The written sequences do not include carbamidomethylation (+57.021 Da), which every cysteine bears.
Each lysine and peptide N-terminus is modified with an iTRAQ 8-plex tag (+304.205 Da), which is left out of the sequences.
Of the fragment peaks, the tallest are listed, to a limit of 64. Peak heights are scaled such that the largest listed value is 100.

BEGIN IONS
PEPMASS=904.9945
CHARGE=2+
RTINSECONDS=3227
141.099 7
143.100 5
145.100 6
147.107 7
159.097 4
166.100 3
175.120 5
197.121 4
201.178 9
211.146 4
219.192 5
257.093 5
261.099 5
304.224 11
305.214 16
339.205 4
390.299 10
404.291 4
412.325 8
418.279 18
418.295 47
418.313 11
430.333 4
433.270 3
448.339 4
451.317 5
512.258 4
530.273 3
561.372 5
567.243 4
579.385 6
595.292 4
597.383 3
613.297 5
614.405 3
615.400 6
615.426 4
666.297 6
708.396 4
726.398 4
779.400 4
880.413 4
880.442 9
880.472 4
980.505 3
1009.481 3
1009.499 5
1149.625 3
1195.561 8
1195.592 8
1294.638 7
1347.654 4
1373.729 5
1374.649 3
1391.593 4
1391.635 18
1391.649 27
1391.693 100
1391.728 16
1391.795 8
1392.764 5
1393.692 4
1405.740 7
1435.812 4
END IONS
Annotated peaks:
y1 +R	175.120
y4 +CTM	567.243
y5 +V	666.297
y6 +I	779.400
y7 +T	880.442
y8 +E	1009.481
y9 +W	1195.561
y10 +V	1294.638
y11 +P	1391.693
b1 +L	418.295
y11-NH3	1374.649
a1	390.299
cleaved tag	305.214
Candidate: LPVWETIVCTMR (almost certain)
Formula: C74[13C]7H133N20[15N]O21S2
Calculated monoisotopic mass: 1807.9632 Da
Error: +6.2 ppm
Explained intensity: 41%
Backbone bonds with an ion: 9 of 11
Source protein: peptidylprolyl isomerase (AIP, A0ABI7YX46)
Taxon: Felis catus
Measured neutral mass: 1807.974 Da

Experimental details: Organism of origin: Felis catus. The sample: time: 7 days post-infection. Proteolysis was carried out with trypsin. Acquired on TripleTOF 5600.